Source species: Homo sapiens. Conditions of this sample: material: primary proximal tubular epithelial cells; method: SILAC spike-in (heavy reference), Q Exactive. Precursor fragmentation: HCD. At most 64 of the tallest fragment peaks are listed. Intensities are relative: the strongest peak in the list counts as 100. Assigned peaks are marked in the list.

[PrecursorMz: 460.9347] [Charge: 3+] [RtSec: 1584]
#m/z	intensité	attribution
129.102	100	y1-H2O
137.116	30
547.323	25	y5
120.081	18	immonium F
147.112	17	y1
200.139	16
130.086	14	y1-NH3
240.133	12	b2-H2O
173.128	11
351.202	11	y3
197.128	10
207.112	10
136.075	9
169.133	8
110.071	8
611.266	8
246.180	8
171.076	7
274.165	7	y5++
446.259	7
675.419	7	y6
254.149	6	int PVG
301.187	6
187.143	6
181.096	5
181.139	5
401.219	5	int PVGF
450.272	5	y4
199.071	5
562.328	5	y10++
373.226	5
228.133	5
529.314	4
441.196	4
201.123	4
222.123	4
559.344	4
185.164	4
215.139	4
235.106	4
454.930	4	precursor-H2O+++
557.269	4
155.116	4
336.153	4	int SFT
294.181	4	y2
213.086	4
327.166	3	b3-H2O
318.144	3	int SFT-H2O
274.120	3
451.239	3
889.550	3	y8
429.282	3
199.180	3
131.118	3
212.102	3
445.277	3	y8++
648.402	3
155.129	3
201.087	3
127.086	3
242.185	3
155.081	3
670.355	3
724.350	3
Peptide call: EKSFTIKPVGFK
How sure: near certain, 99%
Other contenders: -
Chemical formula: C66H105N15O17; Monoisotopic mass: 1379.7813 Da; Precursor error: +0.7 ppm; Bond coverage: 8 of 11; Protein match: Integrin beta-3 (ITGB3, P05106); Protein's organism: Homo sapiens; Neutral mass: 1379.782 Da